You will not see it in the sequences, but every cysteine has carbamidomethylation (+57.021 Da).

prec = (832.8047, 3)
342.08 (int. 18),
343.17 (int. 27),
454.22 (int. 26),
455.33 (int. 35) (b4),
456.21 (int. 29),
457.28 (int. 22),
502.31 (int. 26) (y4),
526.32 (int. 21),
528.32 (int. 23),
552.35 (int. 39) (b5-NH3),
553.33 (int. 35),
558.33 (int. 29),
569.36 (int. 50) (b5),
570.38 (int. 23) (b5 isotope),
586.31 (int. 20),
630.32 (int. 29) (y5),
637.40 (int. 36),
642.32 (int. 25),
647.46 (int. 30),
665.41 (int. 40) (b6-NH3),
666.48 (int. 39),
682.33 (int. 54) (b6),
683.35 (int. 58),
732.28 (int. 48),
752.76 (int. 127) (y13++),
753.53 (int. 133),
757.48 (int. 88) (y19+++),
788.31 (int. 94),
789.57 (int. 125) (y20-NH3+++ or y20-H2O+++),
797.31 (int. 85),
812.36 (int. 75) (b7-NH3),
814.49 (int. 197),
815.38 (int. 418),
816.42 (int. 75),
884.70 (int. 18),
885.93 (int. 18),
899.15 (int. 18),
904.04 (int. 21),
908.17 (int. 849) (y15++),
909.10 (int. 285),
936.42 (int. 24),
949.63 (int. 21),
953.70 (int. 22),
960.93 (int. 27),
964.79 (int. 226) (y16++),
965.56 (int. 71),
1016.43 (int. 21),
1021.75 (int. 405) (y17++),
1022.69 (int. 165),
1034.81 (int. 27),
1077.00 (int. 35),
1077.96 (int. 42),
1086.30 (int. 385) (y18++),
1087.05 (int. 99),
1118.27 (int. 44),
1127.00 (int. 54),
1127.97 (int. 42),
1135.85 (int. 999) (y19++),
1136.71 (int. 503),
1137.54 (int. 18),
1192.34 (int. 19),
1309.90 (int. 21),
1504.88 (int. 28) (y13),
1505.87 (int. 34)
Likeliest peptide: IIVENLFYPVTLDVLHQIFSK[Label:13C(6)15N(2)] (prob. 99%)
Modified residues: a heavy SILAC label on K21
Formula: C114[13C]6H186N24[15N]2O31
Calculated mass: 2495.3919 Da
Share of listed intensity explained: 53%
Bond coverage: 8 of 20
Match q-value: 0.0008
From protein: Polypyrimidine tract-binding protein 1 (PTBP1, P26599)
Protein's organism: Homo sapiens
Measured neutral mass: 2495.392 Da
Order taken from the database: F7-Y8, P9-H16, I18-K21

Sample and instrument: Taxonomy: Homo sapiens. Sample details: strain: 293T; material: cell lysate; extract: streptavidin affinity purification. Enzyme used for proteolysis: trypsin. Spectra were acquired on LTQ Orbitrap Velos. Fragment m/z values are accurate only to about 0.5.